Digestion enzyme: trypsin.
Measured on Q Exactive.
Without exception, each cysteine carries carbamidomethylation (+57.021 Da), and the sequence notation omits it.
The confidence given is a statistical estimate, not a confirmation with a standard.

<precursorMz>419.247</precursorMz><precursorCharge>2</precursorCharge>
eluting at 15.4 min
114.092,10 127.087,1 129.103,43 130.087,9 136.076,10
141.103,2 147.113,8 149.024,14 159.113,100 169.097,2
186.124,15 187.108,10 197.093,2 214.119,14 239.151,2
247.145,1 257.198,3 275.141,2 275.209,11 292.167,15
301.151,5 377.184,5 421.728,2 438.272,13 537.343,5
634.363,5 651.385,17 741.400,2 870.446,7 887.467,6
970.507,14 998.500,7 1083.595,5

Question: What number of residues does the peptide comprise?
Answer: The peptide is 7 residues long.

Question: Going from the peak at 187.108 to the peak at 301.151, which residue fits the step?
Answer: Delta = 114.043; match: asparagine (N) (residue mass 114.043).

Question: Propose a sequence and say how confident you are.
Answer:
- SVNVYKK - 0.99

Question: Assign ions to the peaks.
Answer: 129.103 = y1-H2O, 130.087 = y1-NH3, 136.076 = immonium Y, 147.113 = y1, 159.113 = a2, 169.097 = b2-H2O, 186.124 = internal VN-CO, 187.108 = b2, 214.119 = internal VN, 257.198 = y2-H2O, 275.209 = y2, 292.167 = internal YK, 301.151 = b3, 377.184 = internal NVY, 438.272 = y3, 537.343 = y4, 634.363 = y5-NH3, 651.385 = y5

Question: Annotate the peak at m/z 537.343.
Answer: m/z 537.343 is due to y4, that is, the last 4 residues (VYKK), charge 1+.

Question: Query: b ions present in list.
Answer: b2 and b3.

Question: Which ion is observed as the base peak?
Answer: At m/z 159.113: a2, corresponding to the first 2 residues (SV), charge 1+, minus CO.

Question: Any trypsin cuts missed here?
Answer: Cleavage was missed after K6, for a total of 1.